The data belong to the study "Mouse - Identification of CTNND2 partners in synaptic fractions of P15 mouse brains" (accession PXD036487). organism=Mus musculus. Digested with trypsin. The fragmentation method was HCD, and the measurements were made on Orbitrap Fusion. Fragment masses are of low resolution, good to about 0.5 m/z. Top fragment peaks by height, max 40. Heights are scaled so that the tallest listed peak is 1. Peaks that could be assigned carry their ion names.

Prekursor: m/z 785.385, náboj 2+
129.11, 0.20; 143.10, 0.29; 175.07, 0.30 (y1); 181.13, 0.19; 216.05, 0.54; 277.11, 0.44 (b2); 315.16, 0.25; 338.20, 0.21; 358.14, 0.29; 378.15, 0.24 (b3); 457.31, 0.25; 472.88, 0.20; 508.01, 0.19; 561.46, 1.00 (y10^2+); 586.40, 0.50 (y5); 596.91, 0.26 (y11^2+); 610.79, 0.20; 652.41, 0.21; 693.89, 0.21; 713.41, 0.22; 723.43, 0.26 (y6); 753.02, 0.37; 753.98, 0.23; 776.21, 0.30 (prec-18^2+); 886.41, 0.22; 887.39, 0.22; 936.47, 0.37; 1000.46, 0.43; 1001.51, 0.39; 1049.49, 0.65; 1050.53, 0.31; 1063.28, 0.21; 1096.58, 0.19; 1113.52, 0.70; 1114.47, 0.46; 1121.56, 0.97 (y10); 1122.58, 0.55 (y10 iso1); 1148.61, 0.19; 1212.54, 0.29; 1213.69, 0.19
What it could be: {"FETAPGMIHPGAWR": 0.90}
Molecular formula: C72H104N20O18S | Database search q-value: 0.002 | Source protein: Isoform 5 of Ubiquitin-associated protein 2-like (Ubap2l, Q80X50-5) | Position in protein: 250-263 | Taxon: Mus musculus | Order not fixed by the main ion series: F1-E2, P5-I8, P10-W13